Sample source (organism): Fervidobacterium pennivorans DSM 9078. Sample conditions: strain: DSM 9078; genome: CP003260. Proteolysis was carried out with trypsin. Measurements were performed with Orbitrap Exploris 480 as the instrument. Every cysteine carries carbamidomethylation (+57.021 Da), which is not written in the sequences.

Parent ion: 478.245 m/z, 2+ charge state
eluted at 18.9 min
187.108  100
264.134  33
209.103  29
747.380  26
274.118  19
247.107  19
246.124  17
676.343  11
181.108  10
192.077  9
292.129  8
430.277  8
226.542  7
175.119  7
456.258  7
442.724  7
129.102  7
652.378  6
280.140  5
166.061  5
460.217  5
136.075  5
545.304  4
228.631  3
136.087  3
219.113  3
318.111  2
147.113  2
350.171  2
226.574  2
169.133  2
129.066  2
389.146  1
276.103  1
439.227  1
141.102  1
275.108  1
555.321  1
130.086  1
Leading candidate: AHAMDAIAR
Certainty: 0.90
Molecular formula: C39H66N14O12S; Intensity explained: 29%; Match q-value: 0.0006; From protein: ATP synthase subunit c (atpE, H9UB90); Position in protein: 45-53; Species: Fervidobacterium pennivorans; Neutral mass: 954.475 Da; Cleavage: one end was not made by the enzyme
Peak labels:
175.119: y1
181.108: a2
209.103: b2
280.140: b3
318.111: int(AMD)
389.146: int(AMDA)
430.277: y4
442.724: y8++
545.304: y5
676.343: y6
747.380: y7